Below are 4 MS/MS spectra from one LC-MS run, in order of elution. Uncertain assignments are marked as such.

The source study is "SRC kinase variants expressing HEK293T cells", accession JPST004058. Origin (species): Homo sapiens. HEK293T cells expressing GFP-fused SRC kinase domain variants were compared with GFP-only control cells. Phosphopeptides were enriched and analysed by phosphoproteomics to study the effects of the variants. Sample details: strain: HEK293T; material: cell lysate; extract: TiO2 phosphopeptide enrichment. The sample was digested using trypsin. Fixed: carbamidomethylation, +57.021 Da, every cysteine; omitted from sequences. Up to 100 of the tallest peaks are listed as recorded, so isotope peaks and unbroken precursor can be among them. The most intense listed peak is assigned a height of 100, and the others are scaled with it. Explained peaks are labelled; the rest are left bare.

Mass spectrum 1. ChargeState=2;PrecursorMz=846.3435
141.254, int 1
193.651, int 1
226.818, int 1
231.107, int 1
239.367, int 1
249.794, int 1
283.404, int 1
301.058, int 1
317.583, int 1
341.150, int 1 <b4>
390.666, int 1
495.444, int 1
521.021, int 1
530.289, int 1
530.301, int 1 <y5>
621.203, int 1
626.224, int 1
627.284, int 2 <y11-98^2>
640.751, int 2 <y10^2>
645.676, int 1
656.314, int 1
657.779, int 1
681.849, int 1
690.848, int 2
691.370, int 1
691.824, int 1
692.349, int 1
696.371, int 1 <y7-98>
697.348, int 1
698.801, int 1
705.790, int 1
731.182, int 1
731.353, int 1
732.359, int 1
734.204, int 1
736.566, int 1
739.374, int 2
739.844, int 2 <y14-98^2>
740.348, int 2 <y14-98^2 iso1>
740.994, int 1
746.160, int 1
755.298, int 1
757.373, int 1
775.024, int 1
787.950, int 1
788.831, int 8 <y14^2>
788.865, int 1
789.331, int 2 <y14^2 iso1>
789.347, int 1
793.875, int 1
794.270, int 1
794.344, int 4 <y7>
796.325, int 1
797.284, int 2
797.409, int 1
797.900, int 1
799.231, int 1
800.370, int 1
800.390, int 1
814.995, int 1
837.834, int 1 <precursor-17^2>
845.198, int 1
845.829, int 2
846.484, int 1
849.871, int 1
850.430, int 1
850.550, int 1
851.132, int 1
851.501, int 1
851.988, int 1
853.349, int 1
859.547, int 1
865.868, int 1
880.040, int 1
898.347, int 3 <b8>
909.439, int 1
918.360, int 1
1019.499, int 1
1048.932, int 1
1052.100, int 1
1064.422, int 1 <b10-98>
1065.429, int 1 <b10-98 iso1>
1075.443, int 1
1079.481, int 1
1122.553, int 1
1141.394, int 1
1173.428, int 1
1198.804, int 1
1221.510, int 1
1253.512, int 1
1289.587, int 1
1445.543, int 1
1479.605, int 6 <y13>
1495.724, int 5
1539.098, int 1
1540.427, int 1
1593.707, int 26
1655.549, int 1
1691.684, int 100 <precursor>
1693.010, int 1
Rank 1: DPAGAY[Phospho]RSPS[Phospho]PQGTK
How sure: 50%
Not ruled out: DPAGAYRS[Phospho]PS[Phospho]PQGTK (40%)
The site of the modification is ambiguous.
Source protein: Proline-rich protein 12 (PRR12, Q9ULL5)

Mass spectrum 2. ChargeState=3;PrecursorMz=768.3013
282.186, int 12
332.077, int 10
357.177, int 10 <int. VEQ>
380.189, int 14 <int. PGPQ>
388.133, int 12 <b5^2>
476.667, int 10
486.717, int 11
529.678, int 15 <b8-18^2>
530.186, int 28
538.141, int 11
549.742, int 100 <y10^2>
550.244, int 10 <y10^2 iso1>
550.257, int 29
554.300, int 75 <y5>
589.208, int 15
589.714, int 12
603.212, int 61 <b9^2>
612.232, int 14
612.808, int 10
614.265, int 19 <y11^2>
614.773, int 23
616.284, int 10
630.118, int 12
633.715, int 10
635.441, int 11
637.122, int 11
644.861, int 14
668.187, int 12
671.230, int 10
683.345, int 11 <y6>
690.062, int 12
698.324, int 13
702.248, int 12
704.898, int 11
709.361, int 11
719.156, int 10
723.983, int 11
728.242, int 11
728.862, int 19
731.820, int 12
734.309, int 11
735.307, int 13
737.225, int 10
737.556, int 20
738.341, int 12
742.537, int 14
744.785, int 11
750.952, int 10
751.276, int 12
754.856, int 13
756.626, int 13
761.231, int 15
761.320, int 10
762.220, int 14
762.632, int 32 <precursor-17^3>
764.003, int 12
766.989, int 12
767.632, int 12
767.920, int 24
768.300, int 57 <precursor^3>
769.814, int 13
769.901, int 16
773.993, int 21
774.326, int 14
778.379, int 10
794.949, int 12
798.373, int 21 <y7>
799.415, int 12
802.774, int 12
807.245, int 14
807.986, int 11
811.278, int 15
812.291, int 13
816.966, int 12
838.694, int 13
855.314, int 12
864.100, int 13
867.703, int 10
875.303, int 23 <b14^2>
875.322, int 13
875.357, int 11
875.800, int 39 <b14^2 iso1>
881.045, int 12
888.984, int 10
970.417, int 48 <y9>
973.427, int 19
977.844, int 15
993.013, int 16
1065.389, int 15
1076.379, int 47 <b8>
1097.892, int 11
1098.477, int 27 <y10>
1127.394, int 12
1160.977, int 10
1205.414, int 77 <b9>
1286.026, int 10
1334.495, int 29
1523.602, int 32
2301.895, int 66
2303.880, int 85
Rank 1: MREDY[Phospho]DSVEQDGDEPGPQR
How sure: 90%
PTMs: phosphorylation on Y5
Precursor error: -1.1 ppm
Intensity explained: 36%
Source protein: RNA-binding protein 8A (RBM8A, Q9Y5S9)

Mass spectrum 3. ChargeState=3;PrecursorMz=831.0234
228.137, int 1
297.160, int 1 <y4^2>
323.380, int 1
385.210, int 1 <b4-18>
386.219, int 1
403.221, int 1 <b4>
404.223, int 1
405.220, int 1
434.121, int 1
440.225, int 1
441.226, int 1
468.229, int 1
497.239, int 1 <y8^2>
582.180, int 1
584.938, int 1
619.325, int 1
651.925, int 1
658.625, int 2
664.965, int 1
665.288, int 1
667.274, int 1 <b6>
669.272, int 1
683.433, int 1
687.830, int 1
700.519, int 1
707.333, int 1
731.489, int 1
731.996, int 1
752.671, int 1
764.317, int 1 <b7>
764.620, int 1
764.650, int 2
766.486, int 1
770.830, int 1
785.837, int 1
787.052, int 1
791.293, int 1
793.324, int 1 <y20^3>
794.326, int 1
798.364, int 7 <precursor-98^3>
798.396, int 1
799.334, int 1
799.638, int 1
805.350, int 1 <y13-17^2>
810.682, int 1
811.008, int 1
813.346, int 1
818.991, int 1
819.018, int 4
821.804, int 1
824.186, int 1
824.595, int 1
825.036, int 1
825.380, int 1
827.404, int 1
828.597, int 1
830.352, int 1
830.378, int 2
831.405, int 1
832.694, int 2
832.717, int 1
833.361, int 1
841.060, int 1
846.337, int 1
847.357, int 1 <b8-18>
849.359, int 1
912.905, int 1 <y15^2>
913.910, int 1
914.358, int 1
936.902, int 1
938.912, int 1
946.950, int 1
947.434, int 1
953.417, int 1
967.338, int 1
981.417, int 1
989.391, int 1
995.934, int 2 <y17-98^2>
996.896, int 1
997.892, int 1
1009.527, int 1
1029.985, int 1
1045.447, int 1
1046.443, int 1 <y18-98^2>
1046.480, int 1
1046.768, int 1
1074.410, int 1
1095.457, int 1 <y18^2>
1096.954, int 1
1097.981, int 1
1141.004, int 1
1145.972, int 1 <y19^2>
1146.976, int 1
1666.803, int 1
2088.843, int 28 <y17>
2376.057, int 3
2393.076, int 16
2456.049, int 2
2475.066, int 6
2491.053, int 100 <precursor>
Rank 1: LSTTPS[Phospho]PTSS[Phospho]LHEDGVEDFRR
How sure: 20%
Not ruled out: LSTTPS[Phospho]PTS[Phospho]SLHEDGVEDFRR (20%); LSTTPS[Phospho]PT[Phospho]SSLHEDGVEDFRR (10%)
The site of the modification is ambiguous.

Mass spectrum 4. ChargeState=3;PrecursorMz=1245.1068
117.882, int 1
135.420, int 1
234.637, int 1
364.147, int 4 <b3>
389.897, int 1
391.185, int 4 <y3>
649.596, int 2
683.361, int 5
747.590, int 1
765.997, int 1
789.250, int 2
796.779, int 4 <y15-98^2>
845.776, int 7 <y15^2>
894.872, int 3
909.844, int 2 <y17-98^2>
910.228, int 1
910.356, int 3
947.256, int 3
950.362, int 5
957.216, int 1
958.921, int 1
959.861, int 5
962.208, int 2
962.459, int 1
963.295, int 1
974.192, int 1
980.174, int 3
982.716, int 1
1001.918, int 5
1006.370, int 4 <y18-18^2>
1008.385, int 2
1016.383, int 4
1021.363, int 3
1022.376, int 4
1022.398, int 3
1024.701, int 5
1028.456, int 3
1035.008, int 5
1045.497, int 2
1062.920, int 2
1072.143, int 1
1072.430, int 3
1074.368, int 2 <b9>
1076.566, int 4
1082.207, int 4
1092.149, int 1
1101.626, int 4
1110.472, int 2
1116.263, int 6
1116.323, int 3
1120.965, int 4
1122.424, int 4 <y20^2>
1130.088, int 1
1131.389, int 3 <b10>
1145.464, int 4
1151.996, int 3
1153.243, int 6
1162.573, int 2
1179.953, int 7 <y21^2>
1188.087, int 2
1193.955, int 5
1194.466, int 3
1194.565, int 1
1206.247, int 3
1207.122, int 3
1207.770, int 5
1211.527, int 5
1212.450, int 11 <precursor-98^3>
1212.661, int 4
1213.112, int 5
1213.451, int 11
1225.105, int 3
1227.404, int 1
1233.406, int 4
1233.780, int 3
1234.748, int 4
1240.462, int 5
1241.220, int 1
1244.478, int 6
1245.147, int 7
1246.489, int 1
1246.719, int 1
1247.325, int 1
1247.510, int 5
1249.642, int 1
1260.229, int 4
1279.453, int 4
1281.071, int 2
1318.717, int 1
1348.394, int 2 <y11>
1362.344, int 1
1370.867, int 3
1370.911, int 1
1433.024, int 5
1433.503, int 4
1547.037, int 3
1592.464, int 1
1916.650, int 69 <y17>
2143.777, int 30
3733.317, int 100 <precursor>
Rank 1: FSEM[Oxidation]M[Oxidation]NNMGGDEDVDLPEVDGADDDSQDS[Phospho]DDEK
How sure: 35%
Not ruled out: FSEMM[Oxidation]NNM[Oxidation]GGDEDVDLPEVDGADDDS[Phospho]QDSDDEK (20%); FSEM[Oxidation]MNNM[Oxidation]GGDEDVDLPEVDGADDDS[Phospho]QDSDDEK (15%); FSEM[Oxidation]M[Oxidation]NNMGGDEDVDLPEVDGADDDS[Phospho]QDSDDEK (15%)
The site of the modification is ambiguous.
Source protein: Prostaglandin E synthase 3 (PTGES3, Q15185)